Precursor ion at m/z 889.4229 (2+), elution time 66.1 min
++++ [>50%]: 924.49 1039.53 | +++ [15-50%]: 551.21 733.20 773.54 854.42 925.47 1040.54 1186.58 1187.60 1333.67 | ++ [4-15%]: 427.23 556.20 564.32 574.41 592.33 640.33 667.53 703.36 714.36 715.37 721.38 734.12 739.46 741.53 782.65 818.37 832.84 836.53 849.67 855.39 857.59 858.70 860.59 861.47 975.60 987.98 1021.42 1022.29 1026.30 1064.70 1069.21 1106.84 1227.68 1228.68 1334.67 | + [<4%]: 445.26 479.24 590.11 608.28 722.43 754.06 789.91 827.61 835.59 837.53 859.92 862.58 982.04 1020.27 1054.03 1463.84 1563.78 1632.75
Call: ITTEFFDPLYM[+15.9949]EQK
Certainty: near certain, 99%
Modified residues: oxidation on M11
Calculated mass: 1776.8280 Da
Error: +1.8 ppm
Bond coverage: 8 of 13
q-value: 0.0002
Protein match: Claudin-10 (Cldn10, Q9Z0S6)
Species: Mus musculus
Precursor neutral mass: 1776.831 Da
Fragment matches: 427.23 b4-H2O, 445.26 b4, 551.21 y4, 564.32 a5, 574.41 b5-H2O, 592.33 b5, 667.53 y10++, 714.36 y5, 715.37 y5 isotope, 721.38 b6-H2O, 722.43 b6-H2O isotope, 739.46 b6, 773.54 y12-H2O++, 782.65 y12++, 832.84 y13++, 836.53 b7-H2O, 837.53 b7-H2O isotope, 854.42 b7, 855.39 b7 isotope, 924.49 y7, 925.47 y7 isotope, 1021.42 y8-H2O, 1022.29 y8-H2O isotope, 1039.53 y8, 1040.54 y8 isotope, 1064.70 b9, 1186.58 y9, 1187.60 y9 isotope, 1227.68 b10, 1228.68 b10 isotope, 1333.67 y10, 1334.67 y10 isotope, 1563.78 y12

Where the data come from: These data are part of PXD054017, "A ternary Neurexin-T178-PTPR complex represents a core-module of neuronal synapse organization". The study's record names Mus musculus and Rattus norvegicus. Conditions of this sample: material: brain membrane fraction; treatment: affinity purification with anti-NRX1-3; method: Orbitrap Elite, CID top10. Proteolysis was carried out with trypsin. Fragmentation used: CID. Fragments were measured at unit resolution, so match them within 0.5 m/z.